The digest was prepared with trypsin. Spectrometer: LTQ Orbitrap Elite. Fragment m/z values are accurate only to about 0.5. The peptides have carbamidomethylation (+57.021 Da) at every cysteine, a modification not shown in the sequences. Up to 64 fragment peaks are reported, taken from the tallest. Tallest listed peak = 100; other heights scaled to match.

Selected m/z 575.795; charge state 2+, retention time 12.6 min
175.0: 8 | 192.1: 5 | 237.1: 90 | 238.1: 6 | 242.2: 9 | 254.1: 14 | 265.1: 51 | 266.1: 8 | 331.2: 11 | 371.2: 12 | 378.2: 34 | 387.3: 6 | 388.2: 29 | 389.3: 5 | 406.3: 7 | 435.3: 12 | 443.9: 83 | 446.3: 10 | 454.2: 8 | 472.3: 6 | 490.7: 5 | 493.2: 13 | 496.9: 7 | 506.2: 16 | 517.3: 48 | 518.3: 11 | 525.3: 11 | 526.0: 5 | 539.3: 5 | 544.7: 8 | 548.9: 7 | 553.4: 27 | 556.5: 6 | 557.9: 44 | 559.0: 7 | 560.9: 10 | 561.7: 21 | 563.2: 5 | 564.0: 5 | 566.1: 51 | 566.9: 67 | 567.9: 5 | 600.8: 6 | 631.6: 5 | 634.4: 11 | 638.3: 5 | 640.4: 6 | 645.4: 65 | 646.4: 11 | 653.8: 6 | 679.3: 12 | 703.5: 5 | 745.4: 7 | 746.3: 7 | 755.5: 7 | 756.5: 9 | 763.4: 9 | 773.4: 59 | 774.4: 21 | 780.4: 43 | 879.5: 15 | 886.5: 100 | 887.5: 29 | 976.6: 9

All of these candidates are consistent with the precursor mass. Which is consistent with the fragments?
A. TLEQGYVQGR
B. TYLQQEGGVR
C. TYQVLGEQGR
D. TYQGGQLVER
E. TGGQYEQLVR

TYLQQEGGVR, listed as B. Matching b and y ions: 5 for A, 16 for B, 6 for C, 6 for D and 5 for E.

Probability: 0.99
Fragment assignments:
175.0	y1
237.1	a2
265.1	b2
331.2	y3
371.2	y4-NH3
378.2	b3
387.3	y7++
388.2	y4
389.3	y4 iso1
443.9	y8++
506.2	b4
517.3	y5
518.3	y5 iso1
525.3	y9++
566.9	precursor-H2O++
634.4	b5
645.4	y6
646.4	y6 iso1
745.4	b6-H2O
755.5	y7-H2O
763.4	b6
773.4	y7
774.4	y7 iso1
886.5	y8
887.5	y8 iso1
976.6	b9